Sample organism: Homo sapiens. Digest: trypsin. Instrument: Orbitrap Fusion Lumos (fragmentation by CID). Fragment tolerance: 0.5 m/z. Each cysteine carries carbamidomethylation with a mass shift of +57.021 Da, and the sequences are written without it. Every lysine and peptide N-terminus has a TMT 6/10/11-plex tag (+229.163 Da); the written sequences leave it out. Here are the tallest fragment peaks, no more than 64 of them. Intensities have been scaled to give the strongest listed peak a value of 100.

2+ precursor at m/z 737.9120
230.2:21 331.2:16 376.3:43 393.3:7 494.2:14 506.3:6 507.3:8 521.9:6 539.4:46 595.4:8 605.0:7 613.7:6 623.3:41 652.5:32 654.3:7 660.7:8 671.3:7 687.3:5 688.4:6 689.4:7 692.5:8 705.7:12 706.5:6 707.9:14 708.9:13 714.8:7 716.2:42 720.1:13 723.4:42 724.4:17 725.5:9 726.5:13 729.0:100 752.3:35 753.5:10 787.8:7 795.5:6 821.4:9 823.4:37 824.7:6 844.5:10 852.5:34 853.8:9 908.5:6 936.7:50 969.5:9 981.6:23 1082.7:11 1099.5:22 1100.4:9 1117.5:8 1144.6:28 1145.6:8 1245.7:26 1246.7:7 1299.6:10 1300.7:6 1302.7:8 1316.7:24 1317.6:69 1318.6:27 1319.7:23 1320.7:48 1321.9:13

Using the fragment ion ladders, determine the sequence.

Converting the precursor at m/z 737.9120 (2+) to neutral mass gives 1473.809 Da.

The y ladder begins at 19.018 (water plus a proton) and is read from the C-terminus:
y1 376.3: +357.3 = K(+229.16)
y2 539.4: +163.1 = Y
y3 652.5: +113.1 = L/I
y4 723.4: +70.9 = A
y5 852.5: +129.1 = E
y6 981.6: +129.1 = E
y7 1144.6: +163.0 = Y
Last y -> MH+ (whole peptide): 330.2 = T with the terminal +229.16

The b series is read from the N-terminus and starts from a proton (1.007):
b1 331.2: +330.2 = T with the terminal +229.16
b2 494.2: +163.0 = Y
b3 623.3: +129.1 = E
b4 752.3: +129.0 = E
b5 823.4: +71.1 = A
b6 936.7: +113.3 = L/I
b7 1099.5: +162.8 = Y
Last b ion to whole peptide (MH+, less water): 357.3 = K(+229.16)

matched_peptide = TYEEALYK; calculated_mass = 1473.812 Da. Telling L from I takes more than these masses.

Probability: 0.99
Ion assignments:
m/z 376.3: y1
m/z 539.4: y2
m/z 652.5: y3
m/z 723.4: y4
m/z 852.5: y5
m/z 981.6: y6
m/z 1144.6: y7
m/z 331.2: b1
m/z 494.2: b2
m/z 623.3: b3
m/z 752.3: b4
m/z 823.4: b5
m/z 936.7: b6
m/z 1099.5: b7
m/z 706.5: y4-NH3
m/z 595.4: a3
m/z 795.5: a5
m/z 908.5: a6
m/z 729.0: parent-H2O++
m/z 724.4: y4 isotope
m/z 753.5: b4 isotope
m/z 1100.4: b7 isotope
m/z 1145.6: y7 isotope